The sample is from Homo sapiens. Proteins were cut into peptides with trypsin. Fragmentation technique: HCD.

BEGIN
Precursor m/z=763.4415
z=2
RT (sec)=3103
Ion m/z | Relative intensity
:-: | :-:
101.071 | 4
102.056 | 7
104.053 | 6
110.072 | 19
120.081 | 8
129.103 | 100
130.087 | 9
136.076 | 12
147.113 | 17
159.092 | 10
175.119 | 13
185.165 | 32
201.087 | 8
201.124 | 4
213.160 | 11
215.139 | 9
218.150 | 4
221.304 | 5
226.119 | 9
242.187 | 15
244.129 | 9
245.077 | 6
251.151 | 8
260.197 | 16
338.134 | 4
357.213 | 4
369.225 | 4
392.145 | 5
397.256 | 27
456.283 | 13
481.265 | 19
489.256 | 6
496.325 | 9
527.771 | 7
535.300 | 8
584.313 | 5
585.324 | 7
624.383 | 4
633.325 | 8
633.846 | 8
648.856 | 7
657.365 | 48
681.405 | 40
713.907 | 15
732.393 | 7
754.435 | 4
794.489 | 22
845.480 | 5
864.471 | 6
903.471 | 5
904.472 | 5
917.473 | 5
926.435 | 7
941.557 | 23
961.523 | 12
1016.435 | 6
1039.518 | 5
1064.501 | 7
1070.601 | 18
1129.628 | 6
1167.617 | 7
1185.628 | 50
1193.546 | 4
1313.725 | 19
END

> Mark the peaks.
mz,ion
101.071,immonium Q
102.056,immonium E
110.072,immonium H
120.081,immonium F
129.103,y1-H2O
130.087,y1-NH3
147.113,y1
185.165,a2
213.160,b2
242.187,y2-H2O
244.129,int(KD)
245.077,int(DE)
251.151,int(HL)
260.197,y2
357.213,int(LKD)
392.145,int(DEF)
397.256,y3
456.283,b4
496.325,y4
584.313,y10-H2O++
585.324,b5
624.383,y5
633.846,b11++
648.856,y11-NH3++
657.365,y11++
681.405,y6
713.907,y12++
732.393,b6
754.435,prec-H2O++
794.489,y7
845.480,b7
941.557,y8
1070.601,y9
1129.628,b10
1167.617,y10-H2O
1185.628,y10
1313.725,y11

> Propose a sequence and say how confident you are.
VLKDEFLGQVHLK
How sure: 99%

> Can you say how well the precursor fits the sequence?
theoretical_mz=763.4405; error=+1.3 ppm.

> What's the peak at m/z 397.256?
Ion y3 is the peak at m/z 397.256: the last 3 residues (HLK), charge 1+.

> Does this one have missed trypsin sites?
n = 1; after K3.